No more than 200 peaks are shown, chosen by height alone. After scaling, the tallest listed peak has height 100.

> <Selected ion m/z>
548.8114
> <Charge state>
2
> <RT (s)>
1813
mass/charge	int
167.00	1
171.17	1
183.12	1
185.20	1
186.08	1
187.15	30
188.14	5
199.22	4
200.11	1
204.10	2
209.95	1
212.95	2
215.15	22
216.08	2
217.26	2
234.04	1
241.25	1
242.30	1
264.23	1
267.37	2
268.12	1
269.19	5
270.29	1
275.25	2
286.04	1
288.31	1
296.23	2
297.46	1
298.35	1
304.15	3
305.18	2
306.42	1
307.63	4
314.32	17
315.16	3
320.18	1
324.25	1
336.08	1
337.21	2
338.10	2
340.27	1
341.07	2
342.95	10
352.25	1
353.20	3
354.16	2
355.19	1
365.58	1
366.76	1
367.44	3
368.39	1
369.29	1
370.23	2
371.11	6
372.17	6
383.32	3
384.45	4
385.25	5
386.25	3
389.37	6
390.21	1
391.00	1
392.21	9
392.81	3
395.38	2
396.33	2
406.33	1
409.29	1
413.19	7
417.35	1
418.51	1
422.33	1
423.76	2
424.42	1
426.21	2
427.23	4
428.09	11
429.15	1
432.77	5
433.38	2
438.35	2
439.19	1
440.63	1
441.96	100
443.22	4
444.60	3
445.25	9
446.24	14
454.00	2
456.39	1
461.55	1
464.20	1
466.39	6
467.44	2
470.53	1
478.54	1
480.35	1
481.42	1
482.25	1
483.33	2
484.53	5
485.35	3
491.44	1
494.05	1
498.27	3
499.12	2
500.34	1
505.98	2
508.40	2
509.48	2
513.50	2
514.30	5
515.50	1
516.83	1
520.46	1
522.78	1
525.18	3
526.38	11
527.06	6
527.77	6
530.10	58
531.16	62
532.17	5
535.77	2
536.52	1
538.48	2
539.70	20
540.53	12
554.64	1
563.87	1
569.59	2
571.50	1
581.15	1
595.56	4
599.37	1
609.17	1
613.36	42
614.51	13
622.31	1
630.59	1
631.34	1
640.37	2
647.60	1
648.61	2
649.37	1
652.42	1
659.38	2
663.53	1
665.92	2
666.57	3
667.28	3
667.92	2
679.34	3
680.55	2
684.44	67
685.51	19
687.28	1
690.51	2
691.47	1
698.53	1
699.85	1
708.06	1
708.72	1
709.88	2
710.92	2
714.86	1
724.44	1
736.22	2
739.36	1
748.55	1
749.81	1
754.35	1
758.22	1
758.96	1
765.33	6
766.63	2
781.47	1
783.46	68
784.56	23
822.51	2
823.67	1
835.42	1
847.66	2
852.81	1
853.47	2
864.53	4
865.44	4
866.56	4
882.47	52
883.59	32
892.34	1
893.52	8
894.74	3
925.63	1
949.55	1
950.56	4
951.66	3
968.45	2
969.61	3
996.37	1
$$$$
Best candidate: TIVVASHNAGK
Confidence: 99%
Mods: none | Calculated monoisotopic mass: 1095.6037 Da | Precursor error: +4.2 ppm | Intensity explained: 56% | Cleavages seen: 9 of 10 | Source protein: dITP/XTP pyrophosphatase (rdgB, A0A8I2GQC7) | Protein positions: 8-18 | Taxon: Rhizobium leguminosarum | Precursor neutral mass: 1095.608 Da | Residues the ladder does not order: T1-I2
Ions assigned:
187.15 a2
215.15 b2
275.25 y3
314.32 b3
342.95 y7²⁺
385.25 a4
389.37 y4
390.21 y4 isotope
392.21 y8²⁺
395.38 b4-H2O
413.19 b4
441.96 y9²⁺
466.39 b5-H2O
467.44 b5-H2O isotope
526.38 y5
539.70 parent-H2O²⁺
613.36 y6
614.51 y6 isotope
684.44 y7
685.51 y7 isotope
690.51 b7-H2O
783.46 y8
784.56 y8 isotope
822.51 b8
823.67 b8 isotope
864.53 y9-H2O
882.47 y9
883.59 y9 isotope
893.52 b9
950.56 b10
951.66 b10 isotope

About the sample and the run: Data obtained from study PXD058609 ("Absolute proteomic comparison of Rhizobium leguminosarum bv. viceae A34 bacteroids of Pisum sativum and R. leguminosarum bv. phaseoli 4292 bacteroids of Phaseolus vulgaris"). Sample conditions: material: root nodule bacteroids. Digested with trypsin. For these measurements the instrument was LTQ Orbitrap and fragmentation was done by CID. Fragment m/z values are accurate only to about 0.5.